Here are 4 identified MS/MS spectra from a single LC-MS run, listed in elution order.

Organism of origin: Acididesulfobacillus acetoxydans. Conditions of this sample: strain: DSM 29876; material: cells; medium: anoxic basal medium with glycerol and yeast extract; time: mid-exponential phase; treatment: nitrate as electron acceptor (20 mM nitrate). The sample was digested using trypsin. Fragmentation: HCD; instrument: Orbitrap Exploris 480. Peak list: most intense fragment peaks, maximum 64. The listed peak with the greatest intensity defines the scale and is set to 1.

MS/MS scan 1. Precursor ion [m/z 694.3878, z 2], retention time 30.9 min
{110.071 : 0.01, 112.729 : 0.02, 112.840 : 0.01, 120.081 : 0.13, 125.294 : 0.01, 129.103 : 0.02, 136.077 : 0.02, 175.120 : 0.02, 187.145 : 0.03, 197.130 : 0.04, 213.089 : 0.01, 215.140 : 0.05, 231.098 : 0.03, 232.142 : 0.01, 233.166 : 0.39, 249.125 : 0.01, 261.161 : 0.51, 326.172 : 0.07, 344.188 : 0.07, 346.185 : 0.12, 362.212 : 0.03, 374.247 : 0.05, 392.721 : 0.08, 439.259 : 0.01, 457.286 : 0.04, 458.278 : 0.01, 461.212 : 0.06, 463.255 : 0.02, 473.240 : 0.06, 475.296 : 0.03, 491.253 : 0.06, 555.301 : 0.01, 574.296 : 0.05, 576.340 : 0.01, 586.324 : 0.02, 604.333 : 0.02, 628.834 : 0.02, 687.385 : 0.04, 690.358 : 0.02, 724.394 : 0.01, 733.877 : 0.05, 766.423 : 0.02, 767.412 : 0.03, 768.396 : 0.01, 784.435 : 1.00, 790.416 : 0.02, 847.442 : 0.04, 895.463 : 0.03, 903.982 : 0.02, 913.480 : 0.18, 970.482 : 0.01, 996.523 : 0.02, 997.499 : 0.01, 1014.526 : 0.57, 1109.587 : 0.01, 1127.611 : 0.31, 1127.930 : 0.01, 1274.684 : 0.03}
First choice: IFITEPLLDNGR - 0.99
Mods: none
Molecular formula: C63H102N16O19
Explained intensity: 89%
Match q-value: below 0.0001
Protein match: Adenylyl-sulfate reductase (DEACI_0465, A0A8S0XAH9)
Position in protein: 160-171
Matched peaks:
{110.071 : 0.01 <unassigned>, 112.729 : 0.02 <unassigned>, 112.840 : 0.01 <unassigned>, 120.081 : 0.13 <imm. F>, 125.294 : 0.01 <unassigned>, 129.103 : 0.02 <unassigned>, 136.077 : 0.02 <unassigned>, 175.120 : 0.02 <y1>, 187.145 : 0.03 <internal IT-CO>, 197.130 : 0.04 <internal IT-H2O>, 213.089 : 0.01 <internal TE-H2O>, 215.140 : 0.05 <internal IT>, 231.098 : 0.03 <internal TE>, 232.142 : 0.01 <y2>, 233.166 : 0.39 <a2>, 249.125 : 0.01 <unassigned>, 261.161 : 0.51 <b2>, 326.172 : 0.07 <unassigned>, 344.188 : 0.07 <unassigned>, 346.185 : 0.12 <y3>, 362.212 : 0.03 <internal FIT>, 374.247 : 0.05 <b3>, 392.721 : 0.08 <y7++>, 439.259 : 0.01 <internal PLLD>, 457.286 : 0.04 <b4-H2O>, 458.278 : 0.01 <unassigned>, 461.212 : 0.06 <y4>, 463.255 : 0.02 <unassigned>, 473.240 : 0.06 <unassigned>, 475.296 : 0.03 <b4>, 491.253 : 0.06 <internal FITE>, 555.301 : 0.01 <y10-H2O++>, 574.296 : 0.05 <y5>, 576.340 : 0.01 <a5>, 586.324 : 0.02 <b5-H2O>, 604.333 : 0.02 <b5>, 628.834 : 0.02 <y11-H2O++>, 687.385 : 0.04 <y6>, 690.358 : 0.02 <unassigned>, 724.394 : 0.01 <unassigned>, 733.877 : 0.05 <unassigned>, 766.423 : 0.02 <y7-H2O>, 767.412 : 0.03 <y7-NH3>, 768.396 : 0.01 <unassigned>, 784.435 : 1.00 <y7>, 790.416 : 0.02 <unassigned>, 847.442 : 0.04 <unassigned>, 895.463 : 0.03 <y8-H2O>, 903.982 : 0.02 <unassigned>, 913.480 : 0.18 <y8>, 970.482 : 0.01 <unassigned>, 996.523 : 0.02 <y9-H2O>, 997.499 : 0.01 <y9-NH3>, 1014.526 : 0.57 <y9>, 1109.587 : 0.01 <unassigned>, 1127.611 : 0.31 <y10>, 1127.930 : 0.01 <unassigned>, 1274.684 : 0.03 <y11>}

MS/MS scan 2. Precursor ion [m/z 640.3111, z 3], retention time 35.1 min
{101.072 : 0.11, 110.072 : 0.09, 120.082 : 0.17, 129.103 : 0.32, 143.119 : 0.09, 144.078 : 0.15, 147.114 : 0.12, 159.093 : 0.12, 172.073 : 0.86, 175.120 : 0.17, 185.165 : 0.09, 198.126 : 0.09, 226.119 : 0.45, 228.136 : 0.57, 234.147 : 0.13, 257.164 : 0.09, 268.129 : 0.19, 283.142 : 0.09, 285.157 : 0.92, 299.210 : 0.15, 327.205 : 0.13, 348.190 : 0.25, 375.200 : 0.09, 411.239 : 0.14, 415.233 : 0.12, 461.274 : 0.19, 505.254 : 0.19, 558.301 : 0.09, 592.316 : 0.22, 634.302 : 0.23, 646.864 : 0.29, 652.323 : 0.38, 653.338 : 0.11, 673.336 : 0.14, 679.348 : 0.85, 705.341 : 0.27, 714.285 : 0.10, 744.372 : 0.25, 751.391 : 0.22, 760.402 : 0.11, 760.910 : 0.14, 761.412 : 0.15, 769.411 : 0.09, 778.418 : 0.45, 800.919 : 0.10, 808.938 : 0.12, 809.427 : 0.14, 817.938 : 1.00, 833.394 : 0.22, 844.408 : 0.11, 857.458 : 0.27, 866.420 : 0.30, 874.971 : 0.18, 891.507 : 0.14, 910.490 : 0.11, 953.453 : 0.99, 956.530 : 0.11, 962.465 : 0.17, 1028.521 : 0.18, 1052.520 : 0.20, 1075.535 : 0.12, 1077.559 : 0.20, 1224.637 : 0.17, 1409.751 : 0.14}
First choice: QGSNSAWLLEQAMQEAR - 0.90
Mods: none
Molecular formula: C80H127N25O28S
Explained intensity: 16%
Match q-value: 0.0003
Protein match: Multimeric flavodoxin WrbA (DEACI_2488, A0A8S0W8F9)
Position in protein: 14-30
Matched peaks:
{101.072 : 0.11 <a1>, 110.072 : 0.09 <unassigned>, 120.082 : 0.17 <unassigned>, 129.103 : 0.32 <unassigned>, 143.119 : 0.09 <unassigned>, 144.078 : 0.15 <unassigned>, 147.114 : 0.12 <unassigned>, 159.093 : 0.12 <imm. W>, 172.073 : 0.86 <unassigned>, 175.120 : 0.17 <y1>, 185.165 : 0.09 <unassigned>, 198.126 : 0.09 <unassigned>, 226.119 : 0.45 <unassigned>, 228.136 : 0.57 <unassigned>, 234.147 : 0.13 <unassigned>, 257.164 : 0.09 <unassigned>, 268.129 : 0.19 <unassigned>, 283.142 : 0.09 <unassigned>, 285.157 : 0.92 <unassigned>, 299.210 : 0.15 <unassigned>, 327.205 : 0.13 <unassigned>, 348.190 : 0.25 <unassigned>, 375.200 : 0.09 <y3>, 411.239 : 0.14 <unassigned>, 415.233 : 0.12 <unassigned>, 461.274 : 0.19 <unassigned>, 505.254 : 0.19 <unassigned>, 558.301 : 0.09 <unassigned>, 592.316 : 0.22 <unassigned>, 634.302 : 0.23 <y5>, 646.864 : 0.29 <unassigned>, 652.323 : 0.38 <unassigned>, 653.338 : 0.11 <unassigned>, 673.336 : 0.14 <unassigned>, 679.348 : 0.85 <y11-NH3++>, 705.341 : 0.27 <y6>, 714.285 : 0.10 <b7-NH3>, 744.372 : 0.25 <unassigned>, 751.391 : 0.22 <unassigned>, 760.402 : 0.11 <unassigned>, 760.910 : 0.14 <unassigned>, 761.412 : 0.15 <unassigned>, 769.411 : 0.09 <unassigned>, 778.418 : 0.45 <unassigned>, 800.919 : 0.10 <unassigned>, 808.938 : 0.12 <unassigned>, 809.427 : 0.14 <unassigned>, 817.938 : 1.00 <unassigned>, 833.394 : 0.22 <y7>, 844.408 : 0.11 <b8>, 857.458 : 0.27 <unassigned>, 866.420 : 0.30 <unassigned>, 874.971 : 0.18 <unassigned>, 891.507 : 0.14 <unassigned>, 910.490 : 0.11 <unassigned>, 953.453 : 0.99 <unassigned>, 956.530 : 0.11 <unassigned>, 962.465 : 0.17 <unassigned>, 1028.521 : 0.18 <unassigned>, 1052.520 : 0.20 <unassigned>, 1075.535 : 0.12 <y9>, 1077.559 : 0.20 <unassigned>, 1224.637 : 0.17 <unassigned>, 1409.751 : 0.14 <unassigned>}
Likely interfering peptide: NGLPQGKFDALVSMLNSK (3+), giving 147.114 y1; 172.073 b2; 234.147 y2; 285.157 b3; 348.190 y3; 461.274 y4; 592.316 y5; 778.418 y7; 891.507 y8; 1028.521 b10; 1224.637 y11; 1409.751 y13

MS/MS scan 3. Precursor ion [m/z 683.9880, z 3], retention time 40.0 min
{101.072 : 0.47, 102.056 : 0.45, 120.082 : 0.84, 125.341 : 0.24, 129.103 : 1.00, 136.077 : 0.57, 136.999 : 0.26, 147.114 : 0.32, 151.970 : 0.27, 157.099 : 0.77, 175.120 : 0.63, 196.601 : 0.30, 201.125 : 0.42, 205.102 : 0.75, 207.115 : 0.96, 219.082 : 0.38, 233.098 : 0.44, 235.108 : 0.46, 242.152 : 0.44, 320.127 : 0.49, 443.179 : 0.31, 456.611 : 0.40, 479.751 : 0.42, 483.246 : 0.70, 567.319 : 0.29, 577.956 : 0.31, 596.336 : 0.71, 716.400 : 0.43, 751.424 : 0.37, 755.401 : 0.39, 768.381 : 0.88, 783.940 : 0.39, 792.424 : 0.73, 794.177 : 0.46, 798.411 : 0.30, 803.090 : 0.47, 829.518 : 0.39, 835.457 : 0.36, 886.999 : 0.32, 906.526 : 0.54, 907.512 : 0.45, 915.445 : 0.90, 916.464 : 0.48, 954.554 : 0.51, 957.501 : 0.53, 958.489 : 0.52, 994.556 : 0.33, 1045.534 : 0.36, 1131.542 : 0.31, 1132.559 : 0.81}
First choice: TMSPEEFAEIFGDLGGHGR - 0.90
Mods: none
Molecular formula: C89H132N24O30S
Explained intensity: 29%
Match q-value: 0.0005
Protein match: Curved DNA-binding protein (DEACI_2490, A0A8S0WZ70)
Position in protein: 102-120
Matched peaks:
{101.072 : 0.47 <unassigned>, 102.056 : 0.45 <imm. E>, 120.082 : 0.84 <imm. F>, 125.341 : 0.24 <unassigned>, 129.103 : 1.00 <unassigned>, 136.077 : 0.57 <unassigned>, 136.999 : 0.26 <unassigned>, 147.114 : 0.32 <unassigned>, 151.970 : 0.27 <unassigned>, 157.099 : 0.77 <unassigned>, 175.120 : 0.63 <y1>, 196.601 : 0.30 <unassigned>, 201.125 : 0.42 <unassigned>, 205.102 : 0.75 <a2>, 207.115 : 0.96 <unassigned>, 219.082 : 0.38 <unassigned>, 233.098 : 0.44 <b2>, 235.108 : 0.46 <unassigned>, 242.152 : 0.44 <unassigned>, 320.127 : 0.49 <b3>, 443.179 : 0.31 <internal SPEE>, 456.611 : 0.40 <unassigned>, 479.751 : 0.42 <unassigned>, 483.246 : 0.70 <y5>, 567.319 : 0.29 <unassigned>, 577.956 : 0.31 <unassigned>, 596.336 : 0.71 <y6>, 716.400 : 0.43 <unassigned>, 751.424 : 0.37 <unassigned>, 755.401 : 0.39 <unassigned>, 768.381 : 0.88 <y8>, 783.940 : 0.39 <unassigned>, 792.424 : 0.73 <unassigned>, 794.177 : 0.46 <unassigned>, 798.411 : 0.30 <unassigned>, 803.090 : 0.47 <unassigned>, 829.518 : 0.39 <unassigned>, 835.457 : 0.36 <unassigned>, 886.999 : 0.32 <unassigned>, 906.526 : 0.54 <unassigned>, 907.512 : 0.45 <unassigned>, 915.445 : 0.90 <y9>, 916.464 : 0.48 <unassigned>, 954.554 : 0.51 <unassigned>, 957.501 : 0.53 <unassigned>, 958.489 : 0.52 <unassigned>, 994.556 : 0.33 <unassigned>, 1045.534 : 0.36 <unassigned>, 1131.542 : 0.31 <unassigned>, 1132.559 : 0.81 <unassigned>}

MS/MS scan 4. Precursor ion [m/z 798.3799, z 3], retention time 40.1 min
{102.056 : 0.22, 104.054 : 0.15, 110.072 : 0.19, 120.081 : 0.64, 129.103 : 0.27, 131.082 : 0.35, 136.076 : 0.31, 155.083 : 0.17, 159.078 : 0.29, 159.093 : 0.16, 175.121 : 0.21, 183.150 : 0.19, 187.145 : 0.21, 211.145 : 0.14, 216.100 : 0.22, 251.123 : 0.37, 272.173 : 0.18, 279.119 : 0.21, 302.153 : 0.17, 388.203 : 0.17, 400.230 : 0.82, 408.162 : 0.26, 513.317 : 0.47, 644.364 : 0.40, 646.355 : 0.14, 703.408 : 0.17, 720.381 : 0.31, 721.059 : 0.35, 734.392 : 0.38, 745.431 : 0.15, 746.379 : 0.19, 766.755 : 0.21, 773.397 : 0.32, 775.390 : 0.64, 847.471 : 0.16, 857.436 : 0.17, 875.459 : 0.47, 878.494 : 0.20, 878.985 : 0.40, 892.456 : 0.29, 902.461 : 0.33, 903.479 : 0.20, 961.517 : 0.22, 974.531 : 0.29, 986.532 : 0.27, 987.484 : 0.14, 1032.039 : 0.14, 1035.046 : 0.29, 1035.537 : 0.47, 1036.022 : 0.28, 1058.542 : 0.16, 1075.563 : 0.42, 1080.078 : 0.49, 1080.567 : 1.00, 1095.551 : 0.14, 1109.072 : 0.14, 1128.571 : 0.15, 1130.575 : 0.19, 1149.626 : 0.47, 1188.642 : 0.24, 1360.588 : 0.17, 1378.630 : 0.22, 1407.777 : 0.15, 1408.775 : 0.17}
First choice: EWEPHVLNEEDLEEMLGAPR - 0.90
Mods: none
Molecular formula: C104H157N27O36S
Explained intensity: 22%
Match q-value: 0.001
Protein match: Lon protease (lon, A0A8S0WDQ5)
Position in protein: 561-580
Matched peaks:
{102.056 : 0.22 <a1>, 104.054 : 0.15 <imm. M>, 110.072 : 0.19 <imm. H>, 120.081 : 0.64 <unassigned>, 129.103 : 0.27 <unassigned>, 131.082 : 0.35 <unassigned>, 136.076 : 0.31 <unassigned>, 155.083 : 0.17 <unassigned>, 159.078 : 0.29 <unassigned>, 159.093 : 0.16 <imm. W>, 175.121 : 0.21 <y1>, 183.150 : 0.19 <unassigned>, 187.145 : 0.21 <unassigned>, 211.145 : 0.14 <unassigned>, 216.100 : 0.22 <unassigned>, 251.123 : 0.37 <unassigned>, 272.173 : 0.18 <y2>, 279.119 : 0.21 <unassigned>, 302.153 : 0.17 <unassigned>, 388.203 : 0.17 <unassigned>, 400.230 : 0.82 <y4>, 408.162 : 0.26 <unassigned>, 513.317 : 0.47 <y5>, 644.364 : 0.40 <y6>, 646.355 : 0.14 <unassigned>, 703.408 : 0.17 <unassigned>, 720.381 : 0.31 <unassigned>, 721.059 : 0.35 <unassigned>, 734.392 : 0.38 <unassigned>, 745.431 : 0.15 <unassigned>, 746.379 : 0.19 <unassigned>, 766.755 : 0.21 <unassigned>, 773.397 : 0.32 <y7>, 775.390 : 0.64 <unassigned>, 847.471 : 0.16 <unassigned>, 857.436 : 0.17 <unassigned>, 875.459 : 0.47 <unassigned>, 878.494 : 0.20 <unassigned>, 878.985 : 0.40 <unassigned>, 892.456 : 0.29 <unassigned>, 902.461 : 0.33 <y8>, 903.479 : 0.20 <unassigned>, 961.517 : 0.22 <unassigned>, 974.531 : 0.29 <unassigned>, 986.532 : 0.27 <unassigned>, 987.484 : 0.14 <b8-H2O>, 1032.039 : 0.14 <unassigned>, 1035.046 : 0.29 <unassigned>, 1035.537 : 0.47 <unassigned>, 1036.022 : 0.28 <unassigned>, 1058.542 : 0.16 <unassigned>, 1075.563 : 0.42 <unassigned>, 1080.078 : 0.49 <unassigned>, 1080.567 : 1.00 <unassigned>, 1095.551 : 0.14 <unassigned>, 1109.072 : 0.14 <unassigned>, 1128.571 : 0.15 <unassigned>, 1130.575 : 0.19 <y10>, 1149.626 : 0.47 <unassigned>, 1188.642 : 0.24 <unassigned>, 1360.588 : 0.17 <b11-H2O>, 1378.630 : 0.22 <unassigned>, 1407.777 : 0.15 <unassigned>, 1408.775 : 0.17 <unassigned>}
Likely interfering peptide: MFELNNITEMVVR (2+), giving 279.119 b2; 408.162 b3; 734.392 y6; 847.471 y7; 961.517 y8; 1075.563 y9; 1188.642 y10